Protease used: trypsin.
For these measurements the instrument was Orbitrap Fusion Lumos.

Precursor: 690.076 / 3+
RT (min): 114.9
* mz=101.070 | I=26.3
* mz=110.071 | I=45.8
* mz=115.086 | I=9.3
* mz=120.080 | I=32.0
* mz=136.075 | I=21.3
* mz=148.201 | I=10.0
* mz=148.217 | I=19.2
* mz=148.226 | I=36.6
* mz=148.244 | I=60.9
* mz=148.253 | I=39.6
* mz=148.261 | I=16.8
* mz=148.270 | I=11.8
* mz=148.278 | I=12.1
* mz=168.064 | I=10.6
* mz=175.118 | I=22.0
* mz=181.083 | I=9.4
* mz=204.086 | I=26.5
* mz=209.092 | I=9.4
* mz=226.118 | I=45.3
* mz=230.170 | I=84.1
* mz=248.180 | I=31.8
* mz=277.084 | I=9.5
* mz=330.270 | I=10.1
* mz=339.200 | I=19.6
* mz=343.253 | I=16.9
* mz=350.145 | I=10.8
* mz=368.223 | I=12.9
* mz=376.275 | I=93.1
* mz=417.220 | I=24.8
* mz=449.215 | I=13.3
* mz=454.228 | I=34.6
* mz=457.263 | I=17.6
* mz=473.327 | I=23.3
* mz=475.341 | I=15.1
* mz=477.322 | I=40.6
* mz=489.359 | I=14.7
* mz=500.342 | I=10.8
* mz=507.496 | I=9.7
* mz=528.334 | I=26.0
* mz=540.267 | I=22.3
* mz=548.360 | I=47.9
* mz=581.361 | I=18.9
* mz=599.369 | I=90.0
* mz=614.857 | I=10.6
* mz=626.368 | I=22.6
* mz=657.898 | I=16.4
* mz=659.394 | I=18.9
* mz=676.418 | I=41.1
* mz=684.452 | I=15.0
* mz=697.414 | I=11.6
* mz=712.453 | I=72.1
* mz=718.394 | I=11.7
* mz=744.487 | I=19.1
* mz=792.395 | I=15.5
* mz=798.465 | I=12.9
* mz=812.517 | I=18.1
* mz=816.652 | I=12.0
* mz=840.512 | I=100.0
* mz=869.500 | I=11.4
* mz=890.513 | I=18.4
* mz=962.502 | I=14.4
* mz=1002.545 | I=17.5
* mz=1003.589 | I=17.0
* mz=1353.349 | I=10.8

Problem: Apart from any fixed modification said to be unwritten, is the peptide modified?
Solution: Yes, the following: a TMT 6/10/11-plex tag on the N-terminus and a TMT 6/10/11-plex tag on K15.

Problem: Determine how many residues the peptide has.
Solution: 15 residues long.

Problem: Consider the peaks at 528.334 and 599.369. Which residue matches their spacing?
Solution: The peaks are 71.035 apart, matching alanine (A) with residue mass 71.037.

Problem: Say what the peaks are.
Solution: 376.275: y1, 477.322: y2, 548.360: y3, 676.418: y4, 890.513: y6, 1003.589: y7, 614.857: y9++, 528.334: b3, 599.369: b4, 712.453: b5, 840.512: b6, 659.394: y4-NH3, 581.361: b4-H2O, 500.342: a3, 812.517: a6, 339.200: internal IQP, 454.228: internal PQLD, 101.070: Imm-Q, 230.170: cleaved tag

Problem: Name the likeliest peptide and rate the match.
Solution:
* [TMT6plex]-ALNAIQPQLDVQATK[TMT6plex]	98%

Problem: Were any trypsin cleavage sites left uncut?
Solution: No missed sites.

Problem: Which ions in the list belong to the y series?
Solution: y1, y2, y3, y4, y6, y7 and y9.